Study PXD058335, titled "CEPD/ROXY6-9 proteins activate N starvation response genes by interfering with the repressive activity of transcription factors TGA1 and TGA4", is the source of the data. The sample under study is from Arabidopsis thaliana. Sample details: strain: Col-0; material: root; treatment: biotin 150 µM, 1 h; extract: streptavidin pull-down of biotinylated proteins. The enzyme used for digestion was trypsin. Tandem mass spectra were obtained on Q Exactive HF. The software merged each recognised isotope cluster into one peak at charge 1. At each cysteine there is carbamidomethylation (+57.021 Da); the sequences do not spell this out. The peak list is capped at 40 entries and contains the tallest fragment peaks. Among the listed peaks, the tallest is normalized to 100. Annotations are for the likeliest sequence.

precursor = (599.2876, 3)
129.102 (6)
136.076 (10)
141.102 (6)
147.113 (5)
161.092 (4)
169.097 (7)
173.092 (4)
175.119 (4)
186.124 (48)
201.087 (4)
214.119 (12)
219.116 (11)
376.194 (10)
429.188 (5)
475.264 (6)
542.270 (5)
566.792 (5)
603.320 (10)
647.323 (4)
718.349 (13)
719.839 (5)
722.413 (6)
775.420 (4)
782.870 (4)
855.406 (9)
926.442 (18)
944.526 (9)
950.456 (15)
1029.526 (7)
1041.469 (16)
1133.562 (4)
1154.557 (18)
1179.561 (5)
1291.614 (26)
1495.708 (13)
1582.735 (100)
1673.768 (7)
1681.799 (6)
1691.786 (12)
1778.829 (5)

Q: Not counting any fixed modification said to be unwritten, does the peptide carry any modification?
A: None to report.

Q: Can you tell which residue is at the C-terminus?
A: Residue: arginine (R).

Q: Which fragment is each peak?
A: 175.119 y_1, 376.194 y_4, 475.264 y_5, 603.320 y_6, 718.349 y_7, 855.406 y_8, 926.442 y_9, 1041.469 y_10, 1154.557 y_11, 1291.614 y_12, 719.839 y_13^2, 1495.708 y_14, 1582.735 y_15, 1681.799 y_16, 214.119 b_2, 782.870 b_15^2, 186.124 a_2, 429.188 int. SGFH

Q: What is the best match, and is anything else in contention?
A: NVSGFHLDAHDQVSGGR
Conf.: 0.99

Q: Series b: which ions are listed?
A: b2 and b15.